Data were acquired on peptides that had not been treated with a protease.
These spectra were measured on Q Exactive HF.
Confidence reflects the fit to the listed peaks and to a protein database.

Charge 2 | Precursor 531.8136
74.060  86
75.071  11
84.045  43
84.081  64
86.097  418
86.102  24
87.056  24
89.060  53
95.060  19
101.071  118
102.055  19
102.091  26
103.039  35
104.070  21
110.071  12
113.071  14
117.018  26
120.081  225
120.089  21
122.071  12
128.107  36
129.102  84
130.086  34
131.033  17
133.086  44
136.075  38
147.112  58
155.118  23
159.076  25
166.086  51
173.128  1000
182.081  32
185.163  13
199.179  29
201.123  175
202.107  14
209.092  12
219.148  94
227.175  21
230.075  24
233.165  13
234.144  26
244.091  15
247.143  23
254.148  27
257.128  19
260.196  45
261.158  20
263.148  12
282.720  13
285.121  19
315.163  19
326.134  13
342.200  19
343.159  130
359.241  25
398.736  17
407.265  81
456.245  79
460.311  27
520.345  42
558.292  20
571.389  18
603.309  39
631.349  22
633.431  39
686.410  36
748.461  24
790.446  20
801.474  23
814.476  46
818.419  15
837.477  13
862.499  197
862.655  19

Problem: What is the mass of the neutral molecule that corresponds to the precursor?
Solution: In daltons, 1061.613, from (m/z − 1.00728) × 2.

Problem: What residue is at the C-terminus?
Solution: Residue: lysine (K).

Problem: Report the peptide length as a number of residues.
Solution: Residue count: 9.

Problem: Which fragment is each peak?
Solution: y1 (147.112); y2 (260.196); y3 (407.265); y4 (520.345); y5 (633.431); y6 (748.461); y7 (862.499); b2 (201.123); b3 (315.163); y1-H2O (129.102); y1-NH3 (130.086); a1 (74.060); a2 (173.128); int. LL-CO (199.179); int. LL (227.175); int. ND (230.075); int. LF-CO (233.165); int. LF (261.158); int. DLL (342.200); int. NDL (343.159); int. NDLL (456.245); Imm-K-NH3 (84.081); Imm-L/I (86.097); Imm-N (87.056); Imm-F (120.081)

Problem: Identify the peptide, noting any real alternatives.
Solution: TVNDLLFLK
How sure: firm, 99%

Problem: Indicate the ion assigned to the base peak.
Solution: You are looking at a2 at m/z 173.128, which corresponds to the first 2 residues (TV), charge 1+, minus CO.

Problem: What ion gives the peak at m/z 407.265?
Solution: Identity of m/z 407.265: y3 - the last 3 residues (FLK), charge 1+.